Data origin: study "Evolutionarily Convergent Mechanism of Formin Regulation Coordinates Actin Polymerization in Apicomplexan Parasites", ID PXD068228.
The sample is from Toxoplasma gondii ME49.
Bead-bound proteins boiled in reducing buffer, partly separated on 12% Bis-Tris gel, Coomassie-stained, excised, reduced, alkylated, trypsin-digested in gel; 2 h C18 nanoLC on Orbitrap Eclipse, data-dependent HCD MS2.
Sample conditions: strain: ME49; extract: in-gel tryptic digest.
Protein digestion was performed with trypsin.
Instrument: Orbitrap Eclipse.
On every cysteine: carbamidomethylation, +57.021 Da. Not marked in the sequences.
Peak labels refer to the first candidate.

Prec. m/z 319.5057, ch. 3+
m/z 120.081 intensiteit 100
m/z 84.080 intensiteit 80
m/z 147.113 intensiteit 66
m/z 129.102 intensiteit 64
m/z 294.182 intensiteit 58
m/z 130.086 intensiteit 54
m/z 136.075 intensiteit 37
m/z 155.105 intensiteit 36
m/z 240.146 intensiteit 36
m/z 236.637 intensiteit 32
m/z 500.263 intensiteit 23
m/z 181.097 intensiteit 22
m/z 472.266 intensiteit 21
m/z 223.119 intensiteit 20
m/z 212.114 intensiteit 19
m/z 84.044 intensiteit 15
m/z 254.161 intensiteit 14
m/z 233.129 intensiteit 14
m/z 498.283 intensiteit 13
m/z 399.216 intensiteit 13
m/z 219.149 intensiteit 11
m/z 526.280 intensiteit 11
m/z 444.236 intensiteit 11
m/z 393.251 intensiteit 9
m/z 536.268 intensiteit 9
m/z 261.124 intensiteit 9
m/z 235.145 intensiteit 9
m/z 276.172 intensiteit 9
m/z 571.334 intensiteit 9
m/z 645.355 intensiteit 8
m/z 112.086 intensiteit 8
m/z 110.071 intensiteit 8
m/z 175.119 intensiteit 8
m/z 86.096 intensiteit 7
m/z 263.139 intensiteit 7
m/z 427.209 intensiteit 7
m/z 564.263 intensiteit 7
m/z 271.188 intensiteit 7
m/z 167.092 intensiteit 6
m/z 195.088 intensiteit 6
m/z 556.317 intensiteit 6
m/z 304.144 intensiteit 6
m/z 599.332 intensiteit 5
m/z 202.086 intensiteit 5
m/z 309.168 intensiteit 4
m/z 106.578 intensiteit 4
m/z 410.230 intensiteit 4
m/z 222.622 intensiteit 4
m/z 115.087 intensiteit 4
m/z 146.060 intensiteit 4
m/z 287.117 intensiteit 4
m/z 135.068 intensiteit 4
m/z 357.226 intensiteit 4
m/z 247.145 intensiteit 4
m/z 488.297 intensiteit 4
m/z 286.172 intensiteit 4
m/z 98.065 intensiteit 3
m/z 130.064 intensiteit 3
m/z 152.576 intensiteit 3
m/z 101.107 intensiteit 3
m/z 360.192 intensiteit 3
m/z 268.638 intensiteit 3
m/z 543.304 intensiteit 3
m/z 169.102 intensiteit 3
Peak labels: 84.080 imm. K-NH3, 101.107 imm. K, 112.086 imm. R-NH3, 120.081 imm. F, 129.102 y_1-H2O, 130.086 y_1-NH3, 136.075 imm. Y, 147.113 y_1, 152.576 b_2++, 240.146 b_2-CH4SO, 276.172 y_2-H2O, 287.117 b_2-NH3, 294.182 y_2, 304.144 b_2, 360.192 int. PYV, 393.251 y_3, 500.263 b_4-CH4SO, 536.268 a_4, 556.317 y_4, 564.263 b_4, 599.332 b_5-CH4SO
Candidates:
  M[Oxidation]RPYVFK (near certain, 99%)
PTMs: oxidation on M1 | Calculated mass: 955.4950 Da | Explained intensity: 59% | Bond coverage: 5 of 6 | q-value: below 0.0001 | Protein match: Small ribosomal subunit protein uS2 (Q8MPF7) | Location: 35-41 | Taxon: Toxoplasma gondii | Order not fixed by the main ion series: M1-R2